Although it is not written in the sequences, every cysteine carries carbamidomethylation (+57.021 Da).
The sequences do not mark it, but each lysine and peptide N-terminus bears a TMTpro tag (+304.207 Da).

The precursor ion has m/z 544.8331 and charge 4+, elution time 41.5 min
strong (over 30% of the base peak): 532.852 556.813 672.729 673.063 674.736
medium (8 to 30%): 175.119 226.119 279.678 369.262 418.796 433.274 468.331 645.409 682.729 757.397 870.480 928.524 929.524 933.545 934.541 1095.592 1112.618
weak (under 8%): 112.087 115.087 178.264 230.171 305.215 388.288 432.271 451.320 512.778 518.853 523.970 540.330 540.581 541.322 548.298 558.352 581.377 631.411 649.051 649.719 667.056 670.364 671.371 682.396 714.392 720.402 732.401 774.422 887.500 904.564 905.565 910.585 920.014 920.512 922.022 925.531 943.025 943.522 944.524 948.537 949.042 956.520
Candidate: KVVEPQISELNRR, 99%
Modifications: only the fixed ones
Monoisotopic mass: 2175.2985 Da
Precursor mass error: +2.2 ppm
Explained intensity: 39%
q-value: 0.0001
Precursor neutral mass: 2175.303 Da
Peak identities:
175.119,y1 +R
558.352,y4 +LNR
279.678,y4²⁺
774.422,y6 +SE
887.500,y7 +I
1112.618,y9 +PQ
556.813,y9²⁺
720.402,y12²⁺ +VVE
369.262,b1²⁺ +K
418.796,b2²⁺ +V
468.331,b3²⁺ +V
532.852,b4²⁺ +E
581.377,b5²⁺ +P
645.409,b6²⁺ +Q
541.322,y4-NH3
670.364,y5-NH3
757.397,y6-NH3
870.480,y7-NH3
1095.592,y9-NH3
548.298,y9-NH3²⁺
540.330,p-H2O⁴⁺
540.581,p-NH3⁴⁺
112.087,immonium R-NH3
305.215,cleaved tag

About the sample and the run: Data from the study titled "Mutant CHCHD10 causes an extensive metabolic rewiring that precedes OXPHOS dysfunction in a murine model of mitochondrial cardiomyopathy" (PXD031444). Taxonomy: Mus musculus. Experimental condition: material: heart. For digestion, trypsin was used. Instrument: Orbitrap Fusion Lumos (fragmentation by HCD).